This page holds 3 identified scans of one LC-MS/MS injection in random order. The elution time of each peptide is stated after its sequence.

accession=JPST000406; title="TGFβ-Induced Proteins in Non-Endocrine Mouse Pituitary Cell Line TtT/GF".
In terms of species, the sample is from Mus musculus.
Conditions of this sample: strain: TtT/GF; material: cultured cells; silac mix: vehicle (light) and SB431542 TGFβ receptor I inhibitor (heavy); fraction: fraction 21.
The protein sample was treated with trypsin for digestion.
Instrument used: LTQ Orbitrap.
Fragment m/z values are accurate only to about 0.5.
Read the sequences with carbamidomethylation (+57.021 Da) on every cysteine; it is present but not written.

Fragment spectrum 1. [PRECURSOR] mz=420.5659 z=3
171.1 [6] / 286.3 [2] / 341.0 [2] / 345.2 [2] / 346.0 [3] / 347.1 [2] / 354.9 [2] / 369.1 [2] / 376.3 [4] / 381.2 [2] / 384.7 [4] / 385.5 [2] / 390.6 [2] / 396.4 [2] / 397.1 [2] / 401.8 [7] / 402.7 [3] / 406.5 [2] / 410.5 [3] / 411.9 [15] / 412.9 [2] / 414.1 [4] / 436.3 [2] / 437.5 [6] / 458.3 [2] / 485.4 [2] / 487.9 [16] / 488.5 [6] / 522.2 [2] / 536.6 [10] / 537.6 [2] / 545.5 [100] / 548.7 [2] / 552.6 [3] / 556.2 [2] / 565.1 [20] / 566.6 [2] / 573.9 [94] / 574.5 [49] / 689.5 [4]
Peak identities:
mz,ion
410.5,y3
552.6,y5
689.5,y6
401.8,y7(2+)
437.5,y8(2+)
487.9,y9(2+)
545.5,y10(2+)
573.9,y11(2+)
171.1,b2
458.3,b5
536.6,y10-H2O(2+)
565.1,y11-H2O(2+)
Sequence: LGDTALHAAAWK[+6.0201]
Estimated probability: 0.99
Retention time: 36.2 min

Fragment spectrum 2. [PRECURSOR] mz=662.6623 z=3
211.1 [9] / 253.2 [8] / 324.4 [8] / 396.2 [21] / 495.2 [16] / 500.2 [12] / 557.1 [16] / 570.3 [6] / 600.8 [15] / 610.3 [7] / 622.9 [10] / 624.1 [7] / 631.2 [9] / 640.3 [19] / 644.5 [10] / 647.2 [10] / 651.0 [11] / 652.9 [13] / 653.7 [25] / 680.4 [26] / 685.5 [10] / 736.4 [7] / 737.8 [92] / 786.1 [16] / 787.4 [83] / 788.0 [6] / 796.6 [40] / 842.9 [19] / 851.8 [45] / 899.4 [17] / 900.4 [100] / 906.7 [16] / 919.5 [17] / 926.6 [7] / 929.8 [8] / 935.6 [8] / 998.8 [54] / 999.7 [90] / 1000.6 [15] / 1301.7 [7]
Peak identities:
mz,ion
685.5,y6
929.8,y8
622.9,y11(2+)
680.4,y12(2+)
737.8,y13(2+)
787.4,y14(2+)
851.8,y15(2+)
900.4,y16(2+)
600.8,y16(3+)
1301.7,b11
736.4,b13(2+)
842.9,y15-H2O(2+)
610.3,b5-NH3
Sequence: WPEVDDDSIEDLGEVK[+6.0201]K[+6.0201]
Estimated probability: 0.99
Retention time: 63.4 min

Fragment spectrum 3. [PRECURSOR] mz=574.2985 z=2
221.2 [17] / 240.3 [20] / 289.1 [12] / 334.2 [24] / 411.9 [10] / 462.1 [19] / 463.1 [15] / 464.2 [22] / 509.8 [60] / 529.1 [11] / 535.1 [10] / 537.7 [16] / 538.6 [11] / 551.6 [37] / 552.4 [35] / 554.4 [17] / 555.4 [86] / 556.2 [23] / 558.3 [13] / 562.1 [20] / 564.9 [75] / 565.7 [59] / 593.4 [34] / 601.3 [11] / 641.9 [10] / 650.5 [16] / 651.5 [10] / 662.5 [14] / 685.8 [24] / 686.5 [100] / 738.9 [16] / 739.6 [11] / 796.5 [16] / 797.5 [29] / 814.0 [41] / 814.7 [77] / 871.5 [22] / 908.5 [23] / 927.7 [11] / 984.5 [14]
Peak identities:
mz,ion
240.3,y2
555.4,y5
686.5,y6
814.7,y7
927.7,y8
984.5,y9
221.2,b2
334.2,b3
593.4,b5
908.5,b8
796.5,y7-H2O
797.5,y7-NH3
564.9,precursor-H2O(2+)
Sequence: YGIQMPAFSK[+6.0201]
Estimated probability: 0.99
Retention time: 58.2 min